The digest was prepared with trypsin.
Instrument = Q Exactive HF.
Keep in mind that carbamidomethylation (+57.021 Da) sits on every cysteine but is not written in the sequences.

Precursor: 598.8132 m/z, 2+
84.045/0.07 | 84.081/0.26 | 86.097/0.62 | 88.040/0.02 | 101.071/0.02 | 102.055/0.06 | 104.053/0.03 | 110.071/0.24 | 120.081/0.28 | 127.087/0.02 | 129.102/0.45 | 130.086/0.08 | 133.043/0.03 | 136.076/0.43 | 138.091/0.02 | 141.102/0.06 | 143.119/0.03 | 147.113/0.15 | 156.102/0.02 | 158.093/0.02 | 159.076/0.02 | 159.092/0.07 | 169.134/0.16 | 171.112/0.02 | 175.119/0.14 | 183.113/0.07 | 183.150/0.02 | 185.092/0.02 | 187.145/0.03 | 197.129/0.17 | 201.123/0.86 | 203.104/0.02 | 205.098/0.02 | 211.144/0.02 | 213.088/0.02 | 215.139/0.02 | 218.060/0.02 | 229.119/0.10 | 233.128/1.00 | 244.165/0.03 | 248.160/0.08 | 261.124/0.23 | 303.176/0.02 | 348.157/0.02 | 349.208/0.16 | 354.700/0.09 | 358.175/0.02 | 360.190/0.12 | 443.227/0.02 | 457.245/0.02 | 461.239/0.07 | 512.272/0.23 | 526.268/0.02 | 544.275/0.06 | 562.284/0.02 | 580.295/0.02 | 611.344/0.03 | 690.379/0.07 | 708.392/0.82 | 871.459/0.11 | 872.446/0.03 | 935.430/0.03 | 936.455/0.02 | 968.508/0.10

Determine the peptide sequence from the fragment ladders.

The neutral mass is 1195.612 Da for the 2+ precursor at m/z 598.8132.

y ladder, starting at 19.018 for water plus a proton, read from the C-terminus:
y1 147.113: +128.095 = K
y2 248.160: +101.047 = T
y3 349.208: +101.048 = T
y4 512.272: +163.064 = Y
y5 611.344: +99.072 = V
y6 708.392: +97.048 = P
y7 871.459: +163.067 = Y
y8 968.508: +97.049 = P
Difference between MH+ and the last y ion: 228.11 = a gap, perhaps D + L/I, or E + V, or M + P

Sequence with mass gaps: {228.11}PYPVYTTK.

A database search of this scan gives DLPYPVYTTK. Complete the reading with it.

DL accounts for the 228.11 gap (calc. 228.111).
The whole peptide comes to 1195.612 Da, against 1195.612 measured.

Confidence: 0.99
Marked peaks:
mz,ion
233.128,int PY-CO
201.123,a2
708.392,y6
86.097,L/I immonium
129.102,y1-H2O
136.076,Y immonium
84.081,K-NH3 immonium
512.272,y4
261.124,int PY
197.129,int PV
169.134,int PV-CO
349.208,y3
147.113,y1
360.190,int YPV
871.459,y7
229.119,b2
968.508,y8
354.700,y6++
248.160,y2
130.086,y1-NH3
690.379,y6-H2O
461.239,int PVYT
611.344,y5
211.144,int LP
88.040,a1
562.284,int PVYTT
203.104,int TT
358.175,int PYP
183.150,int LP-CO
185.092,int TT-H2O
457.245,int PYPV